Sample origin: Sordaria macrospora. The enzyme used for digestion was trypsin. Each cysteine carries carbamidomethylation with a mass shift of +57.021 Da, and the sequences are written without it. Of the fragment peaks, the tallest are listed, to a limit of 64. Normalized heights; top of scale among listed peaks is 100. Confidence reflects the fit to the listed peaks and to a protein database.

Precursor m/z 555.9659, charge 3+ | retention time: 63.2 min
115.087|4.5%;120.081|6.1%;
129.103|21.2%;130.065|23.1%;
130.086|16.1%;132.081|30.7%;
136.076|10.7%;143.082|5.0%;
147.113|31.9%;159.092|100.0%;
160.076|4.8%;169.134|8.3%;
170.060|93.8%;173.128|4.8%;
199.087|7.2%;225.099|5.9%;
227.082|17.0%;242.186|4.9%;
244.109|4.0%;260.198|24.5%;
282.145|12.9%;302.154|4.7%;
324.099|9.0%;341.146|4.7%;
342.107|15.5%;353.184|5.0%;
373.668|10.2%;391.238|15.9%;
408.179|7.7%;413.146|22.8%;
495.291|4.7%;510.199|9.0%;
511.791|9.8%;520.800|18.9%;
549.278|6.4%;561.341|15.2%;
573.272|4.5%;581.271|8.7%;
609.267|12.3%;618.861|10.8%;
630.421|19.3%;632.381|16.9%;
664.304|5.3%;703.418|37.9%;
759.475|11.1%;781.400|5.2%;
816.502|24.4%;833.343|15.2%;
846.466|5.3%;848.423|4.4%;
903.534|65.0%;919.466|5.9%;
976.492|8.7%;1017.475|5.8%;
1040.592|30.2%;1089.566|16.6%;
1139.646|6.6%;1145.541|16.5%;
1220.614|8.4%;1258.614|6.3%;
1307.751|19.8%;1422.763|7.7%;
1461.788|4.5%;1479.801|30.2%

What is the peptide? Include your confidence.
WGDAPVHSIAAGLMLK
Estimated probability: 99%

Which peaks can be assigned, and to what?
* 159.09 = imm W
* 903.53 = y9
* 703.42 = y7
* 147.11 = y1
* 1479.80 = y15
* 1040.59 = y10
* 260.20 = y2
* 816.50 = y8
* 129.10 = y1-18
* 1307.75 = y13
* 520.80 = y10^2
* 632.38 = y6
* 130.09 = y1-17
* 391.24 = y3
* 561.34 = y5
* 618.86 = y12^2
* 511.79 = y10-18^2
* 225.10 = HS internal
* 143.08 = AA internal
* 242.19 = y2-18
* 302.15 = GLM internal
* 341.15 = GDAP internal
* 115.09 = AA-28 internal
* 1461.79 = y15-18
* 244.11 = b2